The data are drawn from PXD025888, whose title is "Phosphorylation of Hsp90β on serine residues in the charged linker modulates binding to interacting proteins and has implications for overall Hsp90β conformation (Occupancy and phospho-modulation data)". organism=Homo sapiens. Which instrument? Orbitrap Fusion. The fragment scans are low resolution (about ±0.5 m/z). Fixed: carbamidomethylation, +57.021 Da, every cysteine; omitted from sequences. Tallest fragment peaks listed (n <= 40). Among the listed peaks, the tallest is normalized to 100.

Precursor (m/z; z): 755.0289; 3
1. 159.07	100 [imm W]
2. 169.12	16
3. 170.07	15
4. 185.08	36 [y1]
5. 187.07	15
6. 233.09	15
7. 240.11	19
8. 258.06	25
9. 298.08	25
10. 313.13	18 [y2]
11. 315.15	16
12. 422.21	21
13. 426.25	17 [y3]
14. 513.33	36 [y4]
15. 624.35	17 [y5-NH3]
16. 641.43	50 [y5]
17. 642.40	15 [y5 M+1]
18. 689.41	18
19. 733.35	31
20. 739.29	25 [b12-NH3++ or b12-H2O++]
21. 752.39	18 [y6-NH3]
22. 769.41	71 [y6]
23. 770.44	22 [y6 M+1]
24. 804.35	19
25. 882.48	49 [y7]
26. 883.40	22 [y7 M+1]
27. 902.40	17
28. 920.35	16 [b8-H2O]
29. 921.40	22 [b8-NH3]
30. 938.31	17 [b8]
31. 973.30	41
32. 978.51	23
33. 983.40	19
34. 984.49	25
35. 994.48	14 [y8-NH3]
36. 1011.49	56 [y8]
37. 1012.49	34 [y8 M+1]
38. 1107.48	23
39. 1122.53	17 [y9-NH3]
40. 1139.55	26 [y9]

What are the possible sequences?
1) QNK(+8.01)DDEAEWQELQQSIQR(+10.01), 0.99

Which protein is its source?
Translocation protein SEC63 homolog (SEC63, Q9UGP8), residues 605 to 622.

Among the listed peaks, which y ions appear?
y1, y2, y3, y4, y5, y6, y7, y8 and y9.